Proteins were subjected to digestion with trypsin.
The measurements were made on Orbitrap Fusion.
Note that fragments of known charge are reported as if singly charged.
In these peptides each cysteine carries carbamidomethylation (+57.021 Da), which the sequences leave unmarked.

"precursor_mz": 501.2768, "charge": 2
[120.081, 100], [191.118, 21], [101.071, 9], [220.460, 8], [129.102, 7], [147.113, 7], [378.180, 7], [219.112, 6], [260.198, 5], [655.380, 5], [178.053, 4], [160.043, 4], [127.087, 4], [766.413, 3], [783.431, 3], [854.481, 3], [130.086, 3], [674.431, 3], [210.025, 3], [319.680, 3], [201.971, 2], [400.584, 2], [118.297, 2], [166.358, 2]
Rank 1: FAQFTFIK - 99%
Calculated monoisotopic mass: 1000.5382 Da | Precursor error: +0.8 ppm | Explained intensity: 81% | Bonds covered: 5 of 7 | Precursor neutral mass: 1000.539 Da | Order not fixed by the main ion series: F4-F6
Ions assigned:
ion	m/z
y1	147.113
y2	260.198
y5	655.380
y6	783.431
y7	854.481
b2	219.112
y1-H2O	129.102
y1-NH3	130.086
y5-NH3^2+	319.680
y6-NH3	766.413
a2	191.118
imm Q	101.071
imm F	120.081